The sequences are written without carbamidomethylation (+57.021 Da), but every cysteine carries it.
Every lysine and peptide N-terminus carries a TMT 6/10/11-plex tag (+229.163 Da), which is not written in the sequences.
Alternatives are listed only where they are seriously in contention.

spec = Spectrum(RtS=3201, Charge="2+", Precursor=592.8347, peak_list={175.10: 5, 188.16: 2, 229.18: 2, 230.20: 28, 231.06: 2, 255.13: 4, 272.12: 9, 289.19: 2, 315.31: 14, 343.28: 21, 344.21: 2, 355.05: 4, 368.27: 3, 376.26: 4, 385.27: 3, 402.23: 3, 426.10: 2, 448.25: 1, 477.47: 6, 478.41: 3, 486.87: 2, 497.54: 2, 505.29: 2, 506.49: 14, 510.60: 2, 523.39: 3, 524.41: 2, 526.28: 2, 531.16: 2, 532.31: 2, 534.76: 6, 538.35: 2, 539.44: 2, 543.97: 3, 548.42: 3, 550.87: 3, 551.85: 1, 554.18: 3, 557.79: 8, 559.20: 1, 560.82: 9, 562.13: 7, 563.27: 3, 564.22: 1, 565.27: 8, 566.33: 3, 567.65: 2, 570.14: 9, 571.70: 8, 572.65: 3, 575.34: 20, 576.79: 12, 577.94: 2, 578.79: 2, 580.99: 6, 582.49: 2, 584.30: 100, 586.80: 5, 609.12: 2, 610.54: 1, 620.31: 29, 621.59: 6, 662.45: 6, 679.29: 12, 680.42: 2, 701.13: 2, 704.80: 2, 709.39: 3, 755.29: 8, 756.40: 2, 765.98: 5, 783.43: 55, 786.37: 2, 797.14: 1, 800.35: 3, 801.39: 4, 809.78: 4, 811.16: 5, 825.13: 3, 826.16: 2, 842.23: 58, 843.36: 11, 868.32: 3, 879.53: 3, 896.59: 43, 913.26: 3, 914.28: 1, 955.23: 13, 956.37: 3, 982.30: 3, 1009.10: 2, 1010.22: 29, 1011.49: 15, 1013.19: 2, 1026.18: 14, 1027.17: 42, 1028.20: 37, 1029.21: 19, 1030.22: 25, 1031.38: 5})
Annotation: 175.10 [y1 +R] | 402.23 [y3 +LN] | 565.27 [y4 +Y] | 679.29 [y5 +N] | 842.23 [y6 +Y] | 343.28 [b1 +I] | 506.49 [b2 +Y] | 620.31 [b3 +N] | 783.43 [b4 +Y] | 896.59 [b5 +L] | 272.12 [y2-17] | 385.27 [y3-17] | 879.53 [b5-17] | 315.31 [a1] | 584.30 [prec-18^2] | 566.33 [y4 iso1] | 680.42 [y5 iso1] | 843.36 [y6 iso1]
Proposed peptide: IYNYLNR, very strong
Error: -0.3 ppm | Bonds covered: 6 of 6 | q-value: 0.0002 | Protein match: E3 SUMO-protein ligase ZNF451 (ZNF451, Q9Y4E5) | Location: 931-937 | Observed mass: 1183.655 Da | Order not shown by the fragments: none

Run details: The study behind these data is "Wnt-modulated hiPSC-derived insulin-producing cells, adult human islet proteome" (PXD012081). The biological source of the sample is Homo sapiens. For digestion, trypsin was used. MS2 spectra: CID, acquired on Orbitrap Fusion. Fragment masses are of low resolution, good to about 0.5 m/z.